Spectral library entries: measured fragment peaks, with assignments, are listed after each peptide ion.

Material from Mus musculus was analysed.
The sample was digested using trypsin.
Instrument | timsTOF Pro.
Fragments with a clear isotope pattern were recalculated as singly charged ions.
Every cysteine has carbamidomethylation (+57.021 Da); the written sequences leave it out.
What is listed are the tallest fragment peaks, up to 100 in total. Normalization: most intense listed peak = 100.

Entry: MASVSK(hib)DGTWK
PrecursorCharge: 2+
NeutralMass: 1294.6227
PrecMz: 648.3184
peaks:
[1297.72,7]
[1295.63,100] "prec+"
[1282.34,2]
[1278.62,9]
[1182.53,6]
[1165.60,1]
[1164.58,6]
[1135.61,2]
[1094.54,4]
[1093.55,8] "y9+"
[1008.51,3]
[1006.54,4]
[950.45,3]
[949.48,1]
[942.52,2]
[937.38,2]
[933.38,2]
[929.37,2]
[928.45,2]
[909.44,3]
[907.45,20] "y7+"
[882.46,2]
[878.46,1]
[852.39,3]
[846.31,1]
[820.42,8] "y6+"
[814.39,1]
[800.45,2]
[799.42,2]
[792.38,1]
[776.91,2]
[770.34,2]
[766.41,2]
[739.37,3]
[735.03,2]
[699.33,1]
[687.36,2]
[673.35,2]
[669.37,2]
[640.27,4]
[639.12,4]
[630.33,2]
[621.30,3]
[606.29,2] "y5+"
[602.75,3]
[562.80,2]
[557.33,2]
[547.78,2]
[546.29,2]
[538.78,5]
[525.19,2]
[502.14,2]
[501.34,3]
[481.28,2]
[454.73,2]
[450.73,3]
[441.17,2]
[430.72,2]
[400.20,2]
[390.19,2]
[373.18,2]
[371.18,5]
[361.20,3]
[359.14,1]
[292.93,2]
[284.85,5]
Reliability: fairly high